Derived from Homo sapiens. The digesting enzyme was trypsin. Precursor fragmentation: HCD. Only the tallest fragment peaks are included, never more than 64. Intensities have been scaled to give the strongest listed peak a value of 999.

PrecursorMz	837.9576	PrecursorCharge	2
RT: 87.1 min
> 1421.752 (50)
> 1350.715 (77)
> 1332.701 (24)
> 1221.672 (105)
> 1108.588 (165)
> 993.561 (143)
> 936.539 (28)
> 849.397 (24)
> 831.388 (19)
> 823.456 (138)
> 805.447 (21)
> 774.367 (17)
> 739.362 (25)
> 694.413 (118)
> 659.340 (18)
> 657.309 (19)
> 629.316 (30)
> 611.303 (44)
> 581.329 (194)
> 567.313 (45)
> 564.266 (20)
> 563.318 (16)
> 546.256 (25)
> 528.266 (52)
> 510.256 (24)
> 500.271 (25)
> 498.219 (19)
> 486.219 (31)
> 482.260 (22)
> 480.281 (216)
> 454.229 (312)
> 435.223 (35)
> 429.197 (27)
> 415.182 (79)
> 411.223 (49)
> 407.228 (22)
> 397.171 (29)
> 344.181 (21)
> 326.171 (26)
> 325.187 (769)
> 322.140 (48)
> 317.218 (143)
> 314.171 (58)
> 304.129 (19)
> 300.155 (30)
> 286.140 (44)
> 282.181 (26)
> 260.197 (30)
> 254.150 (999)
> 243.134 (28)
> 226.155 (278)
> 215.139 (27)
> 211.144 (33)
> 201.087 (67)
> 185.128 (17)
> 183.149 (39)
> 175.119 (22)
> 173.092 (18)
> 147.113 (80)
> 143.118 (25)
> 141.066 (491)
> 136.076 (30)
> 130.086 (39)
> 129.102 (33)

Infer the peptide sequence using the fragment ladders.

The neutral mass is 1673.901 Da for the 2+ precursor at m/z 837.9576.

Beginning at water plus a proton (19.018), read the y ions from the C-terminus:
y1 147.113: +128.095 = K
y2 260.197: +113.084 = L/I
y3 317.218: +57.021 = G
y4 480.281: +163.063 = Y
y5 581.329: +101.048 = T
y6 694.413: +113.084 = L/I
y7 823.456: +129.043 = E
y8 936.539: +113.083 = L/I
y9 993.561: +57.022 = G
y10 1108.588: +115.027 = D
y11 1221.672: +113.084 = L/I
y12 1350.715: +129.043 = E
y13 1421.752: +71.037 = A
MH+ exceeds the last y ion by 253.16, corresponding to a gap (could be P + R, in either order)

b series, reading in from the N-terminus, initial value a proton (1.007):
b1 141.066: +140.059 = P with the terminal +43.01
b2 254.150: +113.084 = L/I
b3 325.187: +71.037 = A
b4 454.229: +129.042 = E
b5 567.313: +113.084 = L/I
b7 739.362: +172.049 = a gap (could be D + G, in either order)

The assignment is (+43.01)-PLAEIDGIELTYGIK, and calculation gives its mass as 1673.888 Da. The ladders do not distinguish L from I.

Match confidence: 0.90
Identified fragments:
- 254.150: b2
- 325.187: b3
- 141.066: b1
- 454.229: b4
- 226.155: a2
- 480.281: y4
- 581.329: y5
- 1108.588: y10
- 317.218: y3
- 993.561: y9
- 823.456: y7
- 694.413: y6
- 1221.672: y11
- 147.113: y1
- 415.182: internal EIDG
- 1350.715: y12
- 201.087: internal AE
- 314.171: internal LAE
- 1421.752: y13
- 322.140: internal TYG
- 567.313: b5
- 286.140: internal IDG
- 130.086: y1-NH3
- 435.223: internal LTYG
- 129.102: y1-H2O
- 136.076: imm(Y)
- 260.197: y2
- 300.155: internal GIE
- 243.134: internal EI
- 936.539: y8
- 429.197: internal AEID
- 215.139: internal LT
- 326.171: internal ELT-H2O
- 739.362: b7
- 1332.701: y12-H2O
- 805.447: y7-H2O
- 344.181: internal ELT
- 304.129: internal TYG-H2O
- 173.092: internal AE-CO
- 185.128: internal LA
- 563.318: y5-H2O